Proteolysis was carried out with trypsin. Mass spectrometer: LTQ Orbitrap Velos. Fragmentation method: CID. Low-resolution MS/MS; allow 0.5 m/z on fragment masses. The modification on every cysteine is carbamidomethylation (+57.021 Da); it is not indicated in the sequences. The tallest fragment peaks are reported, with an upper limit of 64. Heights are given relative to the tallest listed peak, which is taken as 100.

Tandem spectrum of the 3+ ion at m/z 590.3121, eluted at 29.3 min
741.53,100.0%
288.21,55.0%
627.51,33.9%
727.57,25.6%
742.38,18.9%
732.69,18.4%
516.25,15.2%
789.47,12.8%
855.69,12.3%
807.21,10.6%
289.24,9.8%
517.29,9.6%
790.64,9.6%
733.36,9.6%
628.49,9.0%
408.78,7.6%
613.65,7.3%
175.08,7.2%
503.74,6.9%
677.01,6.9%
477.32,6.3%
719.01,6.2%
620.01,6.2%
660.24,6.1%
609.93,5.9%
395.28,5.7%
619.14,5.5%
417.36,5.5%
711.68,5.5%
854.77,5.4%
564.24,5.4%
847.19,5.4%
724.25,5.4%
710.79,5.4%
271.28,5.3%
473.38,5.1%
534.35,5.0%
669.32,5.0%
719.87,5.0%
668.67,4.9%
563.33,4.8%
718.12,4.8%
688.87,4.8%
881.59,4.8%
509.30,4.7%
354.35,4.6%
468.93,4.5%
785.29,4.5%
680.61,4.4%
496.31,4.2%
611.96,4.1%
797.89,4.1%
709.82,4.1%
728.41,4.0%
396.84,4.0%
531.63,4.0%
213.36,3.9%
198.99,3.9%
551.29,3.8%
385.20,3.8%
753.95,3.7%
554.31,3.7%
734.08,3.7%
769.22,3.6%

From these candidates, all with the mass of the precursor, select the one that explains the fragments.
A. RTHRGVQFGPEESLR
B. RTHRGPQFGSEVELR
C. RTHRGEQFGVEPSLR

RTHRGPQFGSEVELR, labeled B. Matched b and y ions by option: 10 for A, 15 for B and 8 for C.

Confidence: secure, 99%
Peaks accounted for:
b(13)²⁺: 741.53
y(2): 288.21
b(11)²⁺: 627.51
y(4): 516.25
y(7): 789.47
y(14)²⁺: 807.21
y(1): 175.08
y(11)²⁺: 609.93
y(8)²⁺: 468.93
b(4): 551.29